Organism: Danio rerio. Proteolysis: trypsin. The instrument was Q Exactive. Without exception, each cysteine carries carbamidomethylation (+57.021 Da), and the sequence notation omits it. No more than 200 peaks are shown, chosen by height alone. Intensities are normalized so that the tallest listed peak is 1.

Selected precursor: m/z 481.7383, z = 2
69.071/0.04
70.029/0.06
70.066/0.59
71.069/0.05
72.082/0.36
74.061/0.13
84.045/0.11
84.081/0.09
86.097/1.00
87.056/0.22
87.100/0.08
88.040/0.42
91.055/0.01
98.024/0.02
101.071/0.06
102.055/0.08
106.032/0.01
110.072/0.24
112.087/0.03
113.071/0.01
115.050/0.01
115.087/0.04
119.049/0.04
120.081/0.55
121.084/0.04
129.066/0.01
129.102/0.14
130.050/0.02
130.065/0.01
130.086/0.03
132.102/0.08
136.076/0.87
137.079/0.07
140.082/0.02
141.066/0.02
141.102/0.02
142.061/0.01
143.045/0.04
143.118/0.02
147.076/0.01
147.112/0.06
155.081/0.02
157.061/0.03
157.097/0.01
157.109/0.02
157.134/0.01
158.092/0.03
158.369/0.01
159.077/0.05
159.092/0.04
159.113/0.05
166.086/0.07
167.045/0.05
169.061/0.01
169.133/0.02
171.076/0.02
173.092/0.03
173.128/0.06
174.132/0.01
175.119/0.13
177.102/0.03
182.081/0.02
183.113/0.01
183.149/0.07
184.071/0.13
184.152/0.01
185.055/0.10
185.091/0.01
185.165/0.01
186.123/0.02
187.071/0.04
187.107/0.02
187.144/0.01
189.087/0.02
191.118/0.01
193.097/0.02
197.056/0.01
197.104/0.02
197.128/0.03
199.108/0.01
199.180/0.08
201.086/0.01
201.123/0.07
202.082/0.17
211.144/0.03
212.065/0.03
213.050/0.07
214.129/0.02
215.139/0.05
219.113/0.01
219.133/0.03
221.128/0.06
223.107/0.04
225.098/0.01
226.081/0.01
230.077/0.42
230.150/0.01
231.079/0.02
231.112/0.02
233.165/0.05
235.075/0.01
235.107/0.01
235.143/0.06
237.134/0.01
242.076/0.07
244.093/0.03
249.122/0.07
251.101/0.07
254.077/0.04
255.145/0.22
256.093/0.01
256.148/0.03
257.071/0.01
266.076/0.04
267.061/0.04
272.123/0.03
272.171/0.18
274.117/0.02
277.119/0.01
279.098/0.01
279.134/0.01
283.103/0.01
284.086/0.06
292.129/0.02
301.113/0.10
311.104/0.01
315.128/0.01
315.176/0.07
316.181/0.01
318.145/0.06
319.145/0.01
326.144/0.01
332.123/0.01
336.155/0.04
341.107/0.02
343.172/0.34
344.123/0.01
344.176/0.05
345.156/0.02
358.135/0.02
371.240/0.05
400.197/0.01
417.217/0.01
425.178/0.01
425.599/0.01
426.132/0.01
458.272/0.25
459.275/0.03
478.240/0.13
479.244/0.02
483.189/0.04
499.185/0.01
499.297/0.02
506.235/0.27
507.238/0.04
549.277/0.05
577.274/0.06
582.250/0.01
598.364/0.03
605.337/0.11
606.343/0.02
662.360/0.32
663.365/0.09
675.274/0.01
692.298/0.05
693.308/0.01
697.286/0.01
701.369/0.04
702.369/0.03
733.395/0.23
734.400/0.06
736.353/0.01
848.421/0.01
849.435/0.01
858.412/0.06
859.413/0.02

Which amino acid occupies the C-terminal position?
Arginine (R)

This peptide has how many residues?
Residues: 9.

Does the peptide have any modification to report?
Negative.

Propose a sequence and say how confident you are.
NDAGFSVPR (prob. 0.99)

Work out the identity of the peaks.
70.07 [immonium P]; 120.08 [immonium F]; 88.04 [immonium D]; 230.08 [b2]; 72.08 [immonium V]; 662.36 [y6]; 458.27 [y4]; 733.40 [y7]; 255.15 [y2-NH3]; 87.06 [a1]; 272.17 [y2]; 202.08 [a2]; 175.12 [y1]; 605.34 [y5]; 301.11 [b3]; 663.37 [y6 M+1]; 213.05 [b2-NH3]; 221.13 [y4-NH3^2]; 734.40 [y7 M+1]; 284.09 [b3-NH3]; 371.24 [y3]; 71.07 [immonium P M+1]; 121.08 [immonium F M+1]; 158.09 [y1-NH3]; 112.09 [immonium R-NH3]; 212.07 [b2-H2O]; 459.28 [y4 M+1]; 244.09 [int DAG]; 256.15 [y2-NH3 M+1]; 157.11 [y1-H2O]; 606.34 [y5 M+1]; 358.14 [b4]; 292.13 [int GFS]; 274.12 [int GFS-H2O]; 341.11 [b4-NH3]; 231.08 [b2 M+1]; 848.42 [y8]; 283.10 [b3-H2O]

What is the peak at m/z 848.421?
The signal at m/z 848.421 is annotated y8: the last 8 residues (DAGFSVPR), charge 1+.

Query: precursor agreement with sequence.
Expected m/z 481.7381; deviation +0.3 ppm.

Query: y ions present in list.
y1, y2, y3, y4, y5, y6, y7 and y8.